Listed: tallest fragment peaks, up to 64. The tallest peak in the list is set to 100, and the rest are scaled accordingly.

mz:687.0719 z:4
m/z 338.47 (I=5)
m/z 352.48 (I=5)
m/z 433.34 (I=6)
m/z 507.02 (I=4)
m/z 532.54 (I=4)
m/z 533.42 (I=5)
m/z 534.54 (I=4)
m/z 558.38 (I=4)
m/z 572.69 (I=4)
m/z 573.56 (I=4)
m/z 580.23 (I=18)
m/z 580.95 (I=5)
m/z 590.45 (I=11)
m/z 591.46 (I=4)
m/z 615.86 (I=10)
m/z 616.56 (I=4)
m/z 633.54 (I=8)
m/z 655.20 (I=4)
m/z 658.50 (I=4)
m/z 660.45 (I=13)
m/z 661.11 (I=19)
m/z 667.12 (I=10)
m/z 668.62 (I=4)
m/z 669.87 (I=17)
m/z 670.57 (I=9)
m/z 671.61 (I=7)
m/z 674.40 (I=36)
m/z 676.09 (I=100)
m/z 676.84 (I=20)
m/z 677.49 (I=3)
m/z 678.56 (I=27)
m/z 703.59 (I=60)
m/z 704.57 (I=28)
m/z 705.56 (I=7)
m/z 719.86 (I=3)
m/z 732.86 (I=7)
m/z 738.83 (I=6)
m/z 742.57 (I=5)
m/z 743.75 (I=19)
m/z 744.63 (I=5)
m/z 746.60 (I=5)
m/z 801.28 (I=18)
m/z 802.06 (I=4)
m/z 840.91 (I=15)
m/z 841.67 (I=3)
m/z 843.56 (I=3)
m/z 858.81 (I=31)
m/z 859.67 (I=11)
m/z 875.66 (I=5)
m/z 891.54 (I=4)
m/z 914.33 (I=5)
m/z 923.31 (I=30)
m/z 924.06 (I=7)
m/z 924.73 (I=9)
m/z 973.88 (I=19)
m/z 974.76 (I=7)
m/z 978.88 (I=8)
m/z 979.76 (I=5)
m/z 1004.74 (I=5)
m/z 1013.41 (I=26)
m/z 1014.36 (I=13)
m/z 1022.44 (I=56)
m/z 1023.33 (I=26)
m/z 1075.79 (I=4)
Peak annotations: b6 at 533.42, b7 at 590.45, b7+i at 591.46, y18(3+) at 615.86, y7 at 658.50, y14(2+) at 669.87, y15(2+) at 743.75, y16(2+) at 801.28, y17(2+) at 858.81, y18(2+) at 923.31, y19(2+) at 973.88, y20(2+) at 1022.44
Proposed sequence: AHGPAVGLPTEDDM[Oxidation]GNSEVGHNALGAGR
Confidence in the match: fairly high
Theoretical neutral mass: 2744.2573 Da; Bonds covered: 10 of 27; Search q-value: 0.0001; Precursor neutral mass: 2744.258 Da; Residues whose order the peaks leave open: A1-V6, G15-H21, N22-R28

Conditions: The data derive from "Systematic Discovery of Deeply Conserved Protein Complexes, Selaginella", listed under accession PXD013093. Sample species: Selaginella moellendorffii. Conditions of this sample: run type: fraction series; material: green tissue; extract: native protein extract, size exclusion chromatography; fraction: SEC fraction 26. Proteins were cut into peptides with trypsin. Instrument = Orbitrap Fusion Lumos. The fragment scans are low resolution (about ±0.5 m/z).